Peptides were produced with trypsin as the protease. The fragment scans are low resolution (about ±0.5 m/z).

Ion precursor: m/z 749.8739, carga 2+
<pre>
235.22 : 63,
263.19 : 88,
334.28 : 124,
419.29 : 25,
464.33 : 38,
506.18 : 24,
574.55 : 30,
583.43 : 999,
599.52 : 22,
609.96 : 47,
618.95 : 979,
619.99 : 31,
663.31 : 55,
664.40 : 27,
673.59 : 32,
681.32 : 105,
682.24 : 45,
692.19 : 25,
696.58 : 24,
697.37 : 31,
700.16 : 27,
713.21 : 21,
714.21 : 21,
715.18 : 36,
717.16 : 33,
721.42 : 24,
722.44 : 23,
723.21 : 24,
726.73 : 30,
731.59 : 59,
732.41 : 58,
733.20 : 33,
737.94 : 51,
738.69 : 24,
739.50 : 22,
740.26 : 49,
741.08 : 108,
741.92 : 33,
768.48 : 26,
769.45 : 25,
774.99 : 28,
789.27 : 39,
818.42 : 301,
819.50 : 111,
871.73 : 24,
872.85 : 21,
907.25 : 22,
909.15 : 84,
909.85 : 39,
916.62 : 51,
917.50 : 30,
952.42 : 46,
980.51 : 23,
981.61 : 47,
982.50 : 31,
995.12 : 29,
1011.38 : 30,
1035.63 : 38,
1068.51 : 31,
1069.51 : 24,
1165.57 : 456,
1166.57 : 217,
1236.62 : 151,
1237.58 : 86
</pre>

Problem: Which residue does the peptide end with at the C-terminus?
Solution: The residue is lysine (K).

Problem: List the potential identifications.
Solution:
  YVAPSYPTGVTSEK | 99%

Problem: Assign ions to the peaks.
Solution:
464.33,y4
721.42,y7
818.42,y8
981.61,y9
1068.51,y10
1165.57,y11
583.43,y11^2+
1236.62,y12
618.95,y12^2+
263.19,b2
334.28,b3
681.32,b6
1035.63,b10
663.31,b6-H2O
235.22,a2
741.08,parent-H2O^2+
664.40,b6-H2O 13C
682.24,b6 13C
819.50,y8 13C
982.50,y9 13C
1069.51,y10 13C
1166.57,y11 13C
1237.58,y12 13C

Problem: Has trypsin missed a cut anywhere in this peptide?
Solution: Count: 0.

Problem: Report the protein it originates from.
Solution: Neural-cadherin (CGI_10014372, K1Q7G7), residues 1574 to 1587; number of other genes with the same peptide: 1.

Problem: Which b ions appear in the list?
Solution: b2, b3, b6 and b10.

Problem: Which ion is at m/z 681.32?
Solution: The signal at m/z 681.32 is annotated b6: the first 6 residues (YVAPSY), charge 1+.